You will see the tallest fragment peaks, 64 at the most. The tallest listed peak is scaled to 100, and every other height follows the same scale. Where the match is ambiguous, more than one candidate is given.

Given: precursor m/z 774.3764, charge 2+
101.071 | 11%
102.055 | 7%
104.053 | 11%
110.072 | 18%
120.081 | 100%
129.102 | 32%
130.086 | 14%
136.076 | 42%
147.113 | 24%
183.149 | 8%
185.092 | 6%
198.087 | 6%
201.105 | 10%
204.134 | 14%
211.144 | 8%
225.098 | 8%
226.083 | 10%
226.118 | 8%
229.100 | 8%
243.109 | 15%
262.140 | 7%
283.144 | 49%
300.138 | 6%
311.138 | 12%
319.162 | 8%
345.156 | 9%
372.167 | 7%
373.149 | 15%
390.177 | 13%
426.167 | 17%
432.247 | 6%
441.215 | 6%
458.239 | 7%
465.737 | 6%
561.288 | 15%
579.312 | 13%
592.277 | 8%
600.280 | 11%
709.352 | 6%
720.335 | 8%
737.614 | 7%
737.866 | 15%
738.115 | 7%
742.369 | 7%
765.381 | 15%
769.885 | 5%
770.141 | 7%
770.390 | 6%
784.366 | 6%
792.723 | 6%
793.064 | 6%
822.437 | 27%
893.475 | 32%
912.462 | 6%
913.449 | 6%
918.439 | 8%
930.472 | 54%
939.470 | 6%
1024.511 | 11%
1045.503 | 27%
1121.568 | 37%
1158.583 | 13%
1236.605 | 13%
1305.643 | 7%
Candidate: QNFIDPLQNLCDK
Confidence: 90%
Lower-ranked matches: nothing close
Modifications: none; Formula: C67H106N18O22S; Calculated monoisotopic mass: 1546.7450 Da; Backbone bonds with an ion: 8 of 12; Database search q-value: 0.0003; Species: Mus musculus; Observed mass: 1546.738 Da
Labelled peaks:
147.11,y1
262.14,y2
592.28,y5
720.34,y6
930.47,y8
465.74,y8++
1045.50,y9
1158.58,y10
1305.64,y11
243.11,b2
390.18,b3
129.10,y1-H2O
130.09,y1-NH3
912.46,y8-H2O
913.45,y8-NH3
225.10,b2-H2O
226.08,b2-NH3
372.17,b3-H2O
373.15,b3-NH3
600.28,b5-H2O
101.07,a1
765.38,precursor-H2O++
183.15,internal PL-CO
211.14,internal PL
120.08,imm(F)
Further peaks fit a co-eluting peptide: FYDPMAGSVFLDGK (2+, m/z 773.86): y2 204.13, b2 311.14, y3 319.16, b3 426.17, y4 432.25, y5 579.31, y8 822.44, y9 893.48, y10 1024.51, y11 1121.57

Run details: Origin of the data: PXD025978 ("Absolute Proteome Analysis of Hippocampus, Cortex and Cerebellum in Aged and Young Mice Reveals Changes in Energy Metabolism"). Source species: Mus musculus. Sample conditions: strain: C57BL/10J; extract: SDS lysate, MED FASP LysC and trypsin digest. enzyme=trypsin. The measurements used Q Exactive HF as the mass spectrometer and HCD for fragmentation.